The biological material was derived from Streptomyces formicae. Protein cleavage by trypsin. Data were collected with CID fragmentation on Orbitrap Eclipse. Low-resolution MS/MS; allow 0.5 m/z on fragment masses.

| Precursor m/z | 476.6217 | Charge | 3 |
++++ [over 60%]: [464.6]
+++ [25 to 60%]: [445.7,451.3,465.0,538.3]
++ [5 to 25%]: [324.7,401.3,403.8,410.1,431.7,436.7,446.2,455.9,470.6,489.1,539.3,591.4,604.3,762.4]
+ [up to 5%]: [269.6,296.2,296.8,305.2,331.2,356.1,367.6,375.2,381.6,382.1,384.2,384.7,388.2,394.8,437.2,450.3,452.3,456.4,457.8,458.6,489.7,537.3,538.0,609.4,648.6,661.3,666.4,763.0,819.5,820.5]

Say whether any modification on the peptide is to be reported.
Affirmative: a TMTpro tag on the N-terminus and a TMTpro tag on K8.

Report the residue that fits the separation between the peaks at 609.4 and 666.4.
The separation is 57.0, consistent with glycine (G) at residue mass 57.0.

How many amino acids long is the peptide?
Residue count: 8.

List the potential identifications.
(+304.21)-WLGTGASK(+304.21), 0.99

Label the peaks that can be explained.
269.6 -> y2++, 305.2 -> y3++, 324.7 -> y4-H2O++, 401.3 -> b5-H2O++, 436.7 -> b6-H2O++, 445.7 -> b6++, 451.3 -> y1, 452.3 -> y1 isotope, 470.6 -> p-H2O+++, 489.1 -> b7++, 538.3 -> y2, 539.3 -> y2 isotope, 591.4 -> y3-H2O, 604.3 -> b2, 609.4 -> y3, 666.4 -> y4, 762.4 -> b4, 819.5 -> b5, 820.5 -> b5 isotope

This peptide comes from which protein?
Aminopeptidase (KY5_1803c, A0A291Q4Z8), residues 173 to 180.